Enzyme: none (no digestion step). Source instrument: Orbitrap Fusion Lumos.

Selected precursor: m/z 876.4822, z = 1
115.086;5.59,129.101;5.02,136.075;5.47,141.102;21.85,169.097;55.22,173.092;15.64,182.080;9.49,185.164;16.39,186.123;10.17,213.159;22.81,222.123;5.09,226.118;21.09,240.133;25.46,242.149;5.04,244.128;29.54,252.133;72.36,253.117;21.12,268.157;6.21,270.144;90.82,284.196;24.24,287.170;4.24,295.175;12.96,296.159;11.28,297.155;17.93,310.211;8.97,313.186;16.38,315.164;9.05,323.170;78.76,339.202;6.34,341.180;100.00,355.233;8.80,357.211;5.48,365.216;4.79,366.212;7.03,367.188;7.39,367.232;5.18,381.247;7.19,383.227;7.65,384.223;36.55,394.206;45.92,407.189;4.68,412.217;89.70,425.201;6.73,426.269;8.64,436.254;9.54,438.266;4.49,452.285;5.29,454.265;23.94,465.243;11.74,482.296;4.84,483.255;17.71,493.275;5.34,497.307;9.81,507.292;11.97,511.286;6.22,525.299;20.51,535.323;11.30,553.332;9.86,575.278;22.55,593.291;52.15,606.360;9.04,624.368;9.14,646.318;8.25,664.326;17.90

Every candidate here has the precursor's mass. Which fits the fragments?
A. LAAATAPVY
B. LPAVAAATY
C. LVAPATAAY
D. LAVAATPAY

C
The matched b and y ions number 1 for A, 4 for B, 11 for C and 7 for D.

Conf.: confident
Labelled peaks: 136.075 immonium Y | 182.080 y1 | 185.164 a2 | 213.159 b2 | 226.118 int ATA-H2O | 240.133 int APA | 244.128 int ATA | 252.133 int PAT-H2O | 253.117 y2 | 270.144 int PAT | 284.196 b3 | 315.164 int ATAA | 339.202 int VAPA | 341.180 int APAT | 381.247 b4 | 407.189 y4-H2O | 412.217 int PATAA | 425.201 y4 | 452.285 b5 | 535.323 b6-H2O | 553.332 b6 | 575.278 y6-H2O | 593.291 y6 | 606.360 b7-H2O | 624.368 b7 | 646.318 y7-H2O | 664.326 y7